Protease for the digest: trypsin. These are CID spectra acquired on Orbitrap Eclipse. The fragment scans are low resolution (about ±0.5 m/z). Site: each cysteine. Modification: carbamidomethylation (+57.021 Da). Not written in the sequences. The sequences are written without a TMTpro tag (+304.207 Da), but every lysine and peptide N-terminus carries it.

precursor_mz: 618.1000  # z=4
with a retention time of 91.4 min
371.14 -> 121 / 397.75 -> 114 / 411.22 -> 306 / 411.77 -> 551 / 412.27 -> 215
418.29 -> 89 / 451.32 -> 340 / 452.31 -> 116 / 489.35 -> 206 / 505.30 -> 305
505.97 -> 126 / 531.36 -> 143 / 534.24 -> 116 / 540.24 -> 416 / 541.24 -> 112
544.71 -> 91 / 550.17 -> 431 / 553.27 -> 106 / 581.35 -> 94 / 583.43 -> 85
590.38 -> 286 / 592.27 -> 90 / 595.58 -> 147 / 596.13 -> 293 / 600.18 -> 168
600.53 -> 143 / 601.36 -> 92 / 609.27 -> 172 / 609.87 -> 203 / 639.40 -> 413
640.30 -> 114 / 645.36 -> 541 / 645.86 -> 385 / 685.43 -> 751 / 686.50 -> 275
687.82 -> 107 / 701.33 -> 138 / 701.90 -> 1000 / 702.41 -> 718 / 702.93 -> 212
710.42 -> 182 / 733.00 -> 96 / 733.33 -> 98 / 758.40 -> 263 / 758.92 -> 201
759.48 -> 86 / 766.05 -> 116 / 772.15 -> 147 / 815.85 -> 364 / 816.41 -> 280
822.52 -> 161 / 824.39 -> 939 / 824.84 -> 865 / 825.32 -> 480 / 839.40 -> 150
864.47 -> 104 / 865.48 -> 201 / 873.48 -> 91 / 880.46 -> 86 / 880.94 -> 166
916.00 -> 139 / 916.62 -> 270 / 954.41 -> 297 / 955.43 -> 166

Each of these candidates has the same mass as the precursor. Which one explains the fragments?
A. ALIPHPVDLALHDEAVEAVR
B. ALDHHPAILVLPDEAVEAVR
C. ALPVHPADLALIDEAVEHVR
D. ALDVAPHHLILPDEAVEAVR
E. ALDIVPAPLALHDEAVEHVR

The peptide is ALPVHPADLALIDEAVEHVR (C).

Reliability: confident
Interpreted peaks:
m/z 701.90: b11^2+
m/z 824.39: y15^2+
m/z 685.43: b4
m/z 411.77: b5^2+
m/z 645.36: b10^2+
m/z 550.17: y15^3+
m/z 540.24: y4
m/z 639.40: y5
m/z 815.85: b13^2+
m/z 411.22: y3
m/z 954.41: y8
m/z 686.50: b4 isotope
m/z 758.40: b12^2+
m/z 489.35: b2
m/z 609.87: b9^2+
m/z 710.42: y6
m/z 955.43: y8 isotope
m/z 822.52: b5
m/z 839.40: y7
m/z 916.00: b15^2+
m/z 640.30: y5 isotope
m/z 541.24: y4 isotope
m/z 553.27: b8^2+
m/z 880.46: b14^2+